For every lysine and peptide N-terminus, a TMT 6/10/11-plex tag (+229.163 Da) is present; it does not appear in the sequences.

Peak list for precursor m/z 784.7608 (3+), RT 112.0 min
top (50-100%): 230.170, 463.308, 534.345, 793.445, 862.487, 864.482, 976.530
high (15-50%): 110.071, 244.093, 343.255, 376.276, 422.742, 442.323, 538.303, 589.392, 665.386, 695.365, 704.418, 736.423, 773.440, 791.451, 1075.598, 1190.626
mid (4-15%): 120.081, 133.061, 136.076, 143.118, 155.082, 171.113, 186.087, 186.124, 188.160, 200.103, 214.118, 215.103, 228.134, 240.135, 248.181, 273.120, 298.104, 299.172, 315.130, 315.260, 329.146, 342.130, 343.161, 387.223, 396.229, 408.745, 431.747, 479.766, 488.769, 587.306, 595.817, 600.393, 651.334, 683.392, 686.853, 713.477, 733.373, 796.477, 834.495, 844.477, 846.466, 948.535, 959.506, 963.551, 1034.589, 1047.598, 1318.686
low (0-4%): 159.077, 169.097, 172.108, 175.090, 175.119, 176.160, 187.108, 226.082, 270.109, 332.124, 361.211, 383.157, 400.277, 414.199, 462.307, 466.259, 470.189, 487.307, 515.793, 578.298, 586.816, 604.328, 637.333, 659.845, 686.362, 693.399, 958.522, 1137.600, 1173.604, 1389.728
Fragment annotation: 120.081 (immonium F), 143.118 (internal-AV-CO), 159.077 (internal-SA), 171.113 (internal-AV), 172.108 (internal-QA-CO), 186.087 (internal-AN), 186.124 (internal-NV-CO), 187.108 (internal-VD-CO), 200.103 (internal-QA), 214.118 (internal-NV), 215.103 (internal-VD), 228.134 (internal-VAG), 230.170 (whole tag), 244.093 (internal-DQ), 273.120 (internal-SAN), 299.172 (internal-QAV), 315.130 (internal-DQA), 315.260 (a_1), 329.146 (internal-NVD), 343.161 (internal-VDQ), 343.255 (b_1), 376.276 (y_1), 414.199 (internal-VDQA), 442.323 (b_2), 463.308 (y_2), 534.345 (y_3), 589.392 (b_3), 665.386 (y_4), 704.418 (b_4), 736.423 (y_5), 773.440 (b_5-H2O), 791.451 (b_5), 793.445 (y_6), 834.495 (a_6), 844.477 (b_6-H2O), 846.466 (y_7-H2O), 862.487 (b_6), 864.482 (y_7), 948.535 (a_7), 958.522 (b_7-H2O), 959.506 (b_7-NH3), 963.551 (y_8), 976.530 (b_7), 1034.589 (y_9), 1047.598 (a_8), 1075.598 (b_8), 1173.604 (b_9-NH3), 1190.626 (b_9), 1318.686 (b_10), 1389.728 (b_11)
Peptide candidates:
1. IVFDSANVDQAVAGAMASK (99%)
Modifications: only the fixed ones
Calculated mass: 2351.2561 Da
Bond coverage: 18 of 18
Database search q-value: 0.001
Protein match: Succinate-semialdehyde dehydrogenase, mitochondrial (ALDH5A1, P51649)
Residues: 314-332
Taxon: Homo sapiens
Precursor neutral mass: 2351.261 Da

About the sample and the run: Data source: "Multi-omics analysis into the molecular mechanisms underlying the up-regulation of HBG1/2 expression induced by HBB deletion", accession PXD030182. The specimen is from Homo sapiens. The sample: strain: HUDEP2; material: cells; mixed conditions: wild type and HBB knockout. Digestion of the proteins employed trypsin. Data were collected with HCD fragmentation on LTQ Orbitrap.